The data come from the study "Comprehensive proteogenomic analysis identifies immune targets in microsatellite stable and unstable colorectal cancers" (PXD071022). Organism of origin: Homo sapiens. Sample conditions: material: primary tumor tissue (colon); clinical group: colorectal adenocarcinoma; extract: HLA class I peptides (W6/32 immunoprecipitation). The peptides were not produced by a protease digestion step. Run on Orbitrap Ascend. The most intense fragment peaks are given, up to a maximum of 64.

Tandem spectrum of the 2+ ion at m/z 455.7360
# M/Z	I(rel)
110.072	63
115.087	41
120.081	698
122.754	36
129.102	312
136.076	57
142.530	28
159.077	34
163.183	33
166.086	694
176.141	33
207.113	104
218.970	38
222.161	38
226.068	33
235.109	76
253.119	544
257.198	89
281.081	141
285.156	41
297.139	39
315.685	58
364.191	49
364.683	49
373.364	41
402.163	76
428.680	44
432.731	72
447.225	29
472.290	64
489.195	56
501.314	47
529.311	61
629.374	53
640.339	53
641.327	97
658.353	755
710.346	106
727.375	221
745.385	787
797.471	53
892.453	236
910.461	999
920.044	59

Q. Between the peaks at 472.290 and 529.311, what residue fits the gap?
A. They sit 57.021 apart, and that matches glycine (G) (residue mass 57.021).

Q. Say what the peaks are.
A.
166.086 y1 +F
253.119 y2 +S
257.198 b2 +KK
472.290 b5 +GAS
529.311 b6 +G
658.353 b7 +E
745.385 b8 +S
235.109 y2-H2O
640.339 b7-H2O
641.327 b7-NH3
727.375 b8-H2O
364.191 b8-H2O++
364.683 b8-NH3++
501.314 a6
447.225 precursor-NH3++
910.461 precursor
159.077 internal AS
120.081 imm. F

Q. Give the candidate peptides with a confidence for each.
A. KKGASGESF
Match probability: 99%

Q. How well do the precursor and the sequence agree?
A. Against the calculated m/z of 455.7351, the error is +2.0 ppm.

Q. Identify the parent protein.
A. Transcription factor HIVEP2 (HIVEP2, P31629), residues 2263 to 2271.

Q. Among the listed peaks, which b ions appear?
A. b2, b5, b6, b7 and b8.

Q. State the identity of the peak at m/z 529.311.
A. At m/z 529.311: b6, corresponding to the first 6 residues (KKGASG), charge 1+.